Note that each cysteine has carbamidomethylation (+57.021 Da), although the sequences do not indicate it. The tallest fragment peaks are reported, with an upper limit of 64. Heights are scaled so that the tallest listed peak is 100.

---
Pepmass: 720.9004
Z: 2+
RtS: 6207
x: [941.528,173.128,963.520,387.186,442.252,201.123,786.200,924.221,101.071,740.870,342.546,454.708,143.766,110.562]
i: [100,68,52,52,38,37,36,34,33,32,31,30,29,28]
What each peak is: 173.13 a2+; 201.12 b2+; 387.19 b4+; 941.53 y8+
Putative IDs:
* SLGEIPIVENEIK (confidence 90%)
Modified residues: none | Molecular formula: C64H109N15O22 | Calculated mass: 1439.7872 Da | Backbone bonds with an ion: 3 of 12 | Precursor neutral mass: 1439.786 Da | Order taken from the database: S1-L2, G3-E4, P6-K13

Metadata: The sample was prepared from Sparus aurata. Sample details: material: liver; trial: net handling; time: 45 days. Digestion: trypsin. Mass spectrometer used: Q Exactive.